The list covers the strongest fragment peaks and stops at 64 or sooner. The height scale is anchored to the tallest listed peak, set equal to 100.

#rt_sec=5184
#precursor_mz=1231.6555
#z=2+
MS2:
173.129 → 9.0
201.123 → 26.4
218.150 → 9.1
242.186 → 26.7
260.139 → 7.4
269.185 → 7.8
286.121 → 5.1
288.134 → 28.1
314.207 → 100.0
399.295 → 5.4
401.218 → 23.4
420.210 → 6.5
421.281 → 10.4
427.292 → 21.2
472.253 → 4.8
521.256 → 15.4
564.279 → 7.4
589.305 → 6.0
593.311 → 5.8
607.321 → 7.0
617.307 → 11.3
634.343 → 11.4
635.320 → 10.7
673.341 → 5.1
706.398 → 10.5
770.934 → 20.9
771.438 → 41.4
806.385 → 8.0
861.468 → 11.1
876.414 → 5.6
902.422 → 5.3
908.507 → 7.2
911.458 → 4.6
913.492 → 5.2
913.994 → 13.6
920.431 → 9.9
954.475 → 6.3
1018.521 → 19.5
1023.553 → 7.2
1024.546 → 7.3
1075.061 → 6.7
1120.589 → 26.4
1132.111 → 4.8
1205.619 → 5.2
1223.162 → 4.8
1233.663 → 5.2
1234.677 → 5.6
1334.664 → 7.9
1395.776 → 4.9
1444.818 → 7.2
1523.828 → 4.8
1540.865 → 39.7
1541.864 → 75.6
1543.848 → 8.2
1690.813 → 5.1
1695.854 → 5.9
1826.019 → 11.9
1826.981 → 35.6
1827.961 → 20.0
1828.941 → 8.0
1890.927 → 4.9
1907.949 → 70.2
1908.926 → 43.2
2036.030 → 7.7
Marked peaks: 314.21 b3+ | 1907.95 y17+ | 201.12 b2+ | 427.29 b4+ | 1018.52 y18++ | 521.26 y5+ | 634.34 y6+ | 861.47 y8+ | 218.15 y2+ | 173.13 a2+ | 1334.66 y12+ | 2036.03 y18+ | 1075.06 y19++ | 420.21 y4+ | 954.48 y17++ | 1695.85 y15+ | 399.30 a4+ | 1205.62 y11+ | 1890.93 y17-NH3+
Match: SIIIKPDTFLENMVNIITSDAK
How sure: 90%
Mods: none | Calculated monoisotopic mass: 2461.3138 Da | Matched intensity: 36% | Bond coverage: 12 of 21 | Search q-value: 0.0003 | From protein: Endothelin-converting enzyme 1 (PSYICH_LOCUS15470, A0A9P0GMR3) | Protein's organism: Psylliodes chrysocephalus | Measured neutral mass: 2461.296 Da
Likely also present: TWLYAPGMPPIIPDYDISLAVK, 2+, precursor 1230.65. Ions: 288.13 b2+ | 401.22 b3+ | 564.28 b4+ | 635.32 b5+ | 908.51 y8+ | 920.43 b8+ | 1120.59 y10+ | 1540.87 y14+

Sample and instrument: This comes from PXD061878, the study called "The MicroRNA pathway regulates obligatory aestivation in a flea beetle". Sample source (organism): Psylliodes chrysocephalus. Sample details: material: whole body, adult females (pool of 4). Peptides were produced with trypsin as the protease. The peptide ions were fragmented by HCD; the mass spectrometer was Q Exactive.